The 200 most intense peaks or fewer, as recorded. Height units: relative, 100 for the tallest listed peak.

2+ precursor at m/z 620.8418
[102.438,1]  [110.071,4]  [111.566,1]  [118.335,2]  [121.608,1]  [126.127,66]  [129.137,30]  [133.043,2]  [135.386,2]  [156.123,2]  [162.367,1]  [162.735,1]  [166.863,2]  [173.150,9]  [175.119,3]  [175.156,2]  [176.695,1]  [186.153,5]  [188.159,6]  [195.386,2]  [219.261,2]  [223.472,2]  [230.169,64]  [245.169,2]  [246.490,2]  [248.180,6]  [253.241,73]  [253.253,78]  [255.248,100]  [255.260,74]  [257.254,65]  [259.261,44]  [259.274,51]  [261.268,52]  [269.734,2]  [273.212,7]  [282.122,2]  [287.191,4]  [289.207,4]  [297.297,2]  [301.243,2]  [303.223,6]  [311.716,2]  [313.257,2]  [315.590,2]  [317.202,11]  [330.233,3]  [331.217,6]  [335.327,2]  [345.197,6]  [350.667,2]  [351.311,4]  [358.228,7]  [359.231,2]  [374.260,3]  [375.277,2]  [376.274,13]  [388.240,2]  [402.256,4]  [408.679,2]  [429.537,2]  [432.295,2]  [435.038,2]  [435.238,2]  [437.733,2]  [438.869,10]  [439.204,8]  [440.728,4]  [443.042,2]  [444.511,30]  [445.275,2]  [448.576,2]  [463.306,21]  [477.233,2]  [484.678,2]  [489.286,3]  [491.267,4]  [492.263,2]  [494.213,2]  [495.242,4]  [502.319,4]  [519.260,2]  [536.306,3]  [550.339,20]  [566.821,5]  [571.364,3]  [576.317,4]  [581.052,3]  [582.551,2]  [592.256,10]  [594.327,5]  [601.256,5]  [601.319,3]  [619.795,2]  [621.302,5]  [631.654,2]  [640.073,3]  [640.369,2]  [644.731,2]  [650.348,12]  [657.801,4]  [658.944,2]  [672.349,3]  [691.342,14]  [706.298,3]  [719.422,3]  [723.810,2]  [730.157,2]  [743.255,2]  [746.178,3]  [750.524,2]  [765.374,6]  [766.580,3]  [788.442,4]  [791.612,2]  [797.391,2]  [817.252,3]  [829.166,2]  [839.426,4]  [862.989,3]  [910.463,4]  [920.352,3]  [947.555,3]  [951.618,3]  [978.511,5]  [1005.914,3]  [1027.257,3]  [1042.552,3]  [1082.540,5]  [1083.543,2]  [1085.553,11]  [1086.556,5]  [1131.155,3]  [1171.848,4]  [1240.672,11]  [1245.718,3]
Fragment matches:
376.274  y1 +K(tmt)
463.306  y2 +S
550.339  y3 +S
839.426  y6 +SSN(deam)
910.463  y7 +A
331.217  b1 +(tmt)-T
402.256  b2 +A
489.286  b3 +S
576.317  b4 +S
691.342  b5 +N(deam)
303.223  a1
374.260  a2
1240.672  precursor
230.169  cleaved tag
126.127  tag reporter
129.137  tag reporter
Best candidate: (tmt)-TASSN(deam)SSK(tmt)
How sure: 85%
Competing matches: none of these (15%)
Modifications: a TMT 6/10/11-plex tag on the N-terminus, deamidation on N5 and a TMT 6/10/11-plex tag on K8 | Chemical formula: C45[13C]8H91N11[15N]2O20 | Theoretical neutral mass: 1239.6712 Da | Precursor mass error: -1.8 ppm | Intensity explained: 23% | Bond coverage: 7 of 7 | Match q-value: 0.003 | From protein: Spastic paraplegia 7 (MGAL_10B017210, A0A8B6HIH4) | Observed mass: 1239.669 Da | Order not fixed by the main ion series: none

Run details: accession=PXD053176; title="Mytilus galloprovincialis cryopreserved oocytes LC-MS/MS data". Organism(s): Mytilus galloprovincialis. Sample conditions: material: oocytes; multiplexed conditions: seawater control, DMSO 1.5 M, ethylene glycol 1.5 M, each cryoprotectant with flash freezing or monitored slow freezing; fraction: 3. enzyme=trypsin. MS/MS acquired on LTQ Orbitrap Elite.